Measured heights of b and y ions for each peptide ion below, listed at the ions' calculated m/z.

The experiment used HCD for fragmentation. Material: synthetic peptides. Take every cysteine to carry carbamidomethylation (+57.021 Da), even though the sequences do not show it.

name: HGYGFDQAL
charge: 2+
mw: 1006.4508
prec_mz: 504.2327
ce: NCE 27
Mz: [132.102,195.088,203.139,281.624,339.138,358.151,403.167,415.172,438.685,562.241,677.268,805.326,876.363]
rel_int: [430,40,320,50,340,50,80,230,90,540,540,1000,440]
ann: ["y1","b2","y2","b5^2+","b6^2+","b3","b7^2+","b4","b8^2+","b5","b6","b7","b8"]

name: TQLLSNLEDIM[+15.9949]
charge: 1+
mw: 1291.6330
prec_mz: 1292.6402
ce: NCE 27
Mz: [166.053,230.114,279.137,343.198,394.164,456.282,523.207,543.314,636.291,657.357,750.334,770.441,837.366,899.483,1014.510,1063.534,1127.594]
rel_int: [250,340,230,790,170,570,230,190,200,360,140,1000,250,340,930,160,300]
ann: ["y1","b2","y2","b3","y3","b4","y4","b5","y5","b6","y6","b7","y7","b8","b9","y9","b10"]

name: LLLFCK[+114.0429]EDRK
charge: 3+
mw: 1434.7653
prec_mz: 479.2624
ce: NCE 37
Mz: [147.113,227.175,303.214,395.214,418.241,475.230,547.283,548.764,567.287,605.306,661.848,789.421,949.452,1096.520,1209.604]
rel_int: [60,790,520,60,230,590,440,710,20,290,60,610,1000,440,50]
ann: ["y1","b2","y2","y5^2+","y3","y6^2+","y4","y7^2+","b8^2+","y8^2+","y9^2+","y5","y6","y7","y8"]